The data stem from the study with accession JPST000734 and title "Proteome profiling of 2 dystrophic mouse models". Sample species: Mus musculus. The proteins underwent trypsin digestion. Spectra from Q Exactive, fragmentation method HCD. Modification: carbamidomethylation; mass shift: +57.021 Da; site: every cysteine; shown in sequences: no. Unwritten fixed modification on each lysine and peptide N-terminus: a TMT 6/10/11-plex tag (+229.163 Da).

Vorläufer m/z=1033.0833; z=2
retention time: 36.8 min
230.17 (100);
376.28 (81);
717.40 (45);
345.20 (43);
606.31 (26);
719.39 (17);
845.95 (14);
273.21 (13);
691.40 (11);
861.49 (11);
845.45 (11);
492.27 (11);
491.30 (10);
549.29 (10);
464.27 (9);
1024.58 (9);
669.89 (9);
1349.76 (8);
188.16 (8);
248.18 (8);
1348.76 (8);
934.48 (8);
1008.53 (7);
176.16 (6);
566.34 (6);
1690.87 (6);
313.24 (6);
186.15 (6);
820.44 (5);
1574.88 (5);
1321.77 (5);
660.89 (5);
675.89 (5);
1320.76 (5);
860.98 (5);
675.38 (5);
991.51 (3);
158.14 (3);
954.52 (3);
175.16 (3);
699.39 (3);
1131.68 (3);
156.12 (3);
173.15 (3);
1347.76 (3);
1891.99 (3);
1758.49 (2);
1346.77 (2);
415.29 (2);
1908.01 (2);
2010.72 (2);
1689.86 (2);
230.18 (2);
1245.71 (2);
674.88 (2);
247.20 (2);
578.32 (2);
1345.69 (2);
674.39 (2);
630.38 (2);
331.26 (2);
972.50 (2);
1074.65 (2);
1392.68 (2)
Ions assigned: 376.28 y1, 491.30 y2, 717.40 y4, 1074.65 y5, 1131.68 y6, 566.34 y6++, 1245.71 y7, 1346.77 y8, 860.98 y12++, 345.20 b1, 492.27 b2, 549.29 b3, 606.31 b4, 719.39 b5, 820.44 b6, 934.48 b7, 991.51 b8, 1348.76 b9, 674.88 b9++, 845.45 b12++, 699.39 y4-H2O, 464.27 a2, 578.32 a4, 691.40 a5, 1320.76 a9, 415.29 internal GK, 630.38 internal TNGK, 230.17 tag ion, 845.95 b12++ M+1, 1321.77 a9 M+1, 1347.76 y8 M+1, 1349.76 b9 M+1
ID: DFGGITNGKPEDK
Probability correct: 99%
Lower-ranked matches: n/a
Theoretical neutral mass: 2064.1460 Da
Share of listed intensity explained: 76%
Backbone bonds with an ion: 11 of 12
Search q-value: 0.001
From protein: Complex I assembly factor ACAD9, mitochondrial (Acad9, Q8JZN5)
Position in protein: 254-266
Species: Mus musculus
Observed mass: 2064.152 Da
Residues whose order the peaks leave open: P10-E11